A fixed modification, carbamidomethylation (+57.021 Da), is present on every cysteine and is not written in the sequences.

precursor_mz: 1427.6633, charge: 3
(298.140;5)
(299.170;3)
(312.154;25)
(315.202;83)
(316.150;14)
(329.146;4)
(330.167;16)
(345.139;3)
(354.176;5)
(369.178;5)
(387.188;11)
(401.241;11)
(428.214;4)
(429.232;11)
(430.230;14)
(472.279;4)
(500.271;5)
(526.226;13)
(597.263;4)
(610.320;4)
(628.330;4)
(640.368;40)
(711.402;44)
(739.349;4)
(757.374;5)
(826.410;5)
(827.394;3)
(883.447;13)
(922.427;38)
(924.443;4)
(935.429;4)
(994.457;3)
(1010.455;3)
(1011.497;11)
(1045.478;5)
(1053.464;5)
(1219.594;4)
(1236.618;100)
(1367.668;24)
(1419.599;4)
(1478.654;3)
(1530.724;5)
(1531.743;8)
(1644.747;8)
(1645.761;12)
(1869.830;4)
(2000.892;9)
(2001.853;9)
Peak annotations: {"298.14": "internal SEV-H2O", "299.17": "internal VAQ", "312.15": "b3-H2O", "315.20": "y3", "316.15": "internal SEV", "329.15": "internal AQE", "330.17": "b3", "345.14": "internal QES", "354.18": "internal PQQ", "387.19": "internal SEVA", "401.24": "a4", "428.21": "internal EVAQ", "429.23": "b4", "430.23": "y4", "472.28": "a5", "500.27": "b5", "526.23": "internal PQQGD", "597.26": "internal PQQGDA", "610.32": "b6-H2O", "628.33": "b6", "640.37": "y6", "711.40": "y7", "757.37": "b7", "883.45": "y9", "935.43": "y17-NH3^2+", "1045.48": "b10", "1219.59": "y12-NH3", "1236.62": "y12", "1367.67": "y13", "1530.72": "y14", "1869.83": "b35^2+"}
Possible sequences:
* LSEVAQESSNPWNNAGTGHAALCELNYMPQQGDAPLDPAK	90%
Molecular formula: C182H278N52O64S2
Intensity explained: 79%
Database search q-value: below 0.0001
Order not shown by the fragments: L1-E3, S8-N10, P11-N26, P29-Q31, G32-D33, P38-K40

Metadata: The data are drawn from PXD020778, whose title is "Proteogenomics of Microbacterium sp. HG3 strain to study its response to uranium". The sample comes from Microbacterium sp. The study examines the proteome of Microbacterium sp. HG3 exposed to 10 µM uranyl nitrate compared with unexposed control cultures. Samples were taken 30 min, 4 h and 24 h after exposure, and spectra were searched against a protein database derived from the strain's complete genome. Conditions of this sample: strain: HG3. Proteolysis was carried out with trypsin. The measurements were made on Q Exactive HF.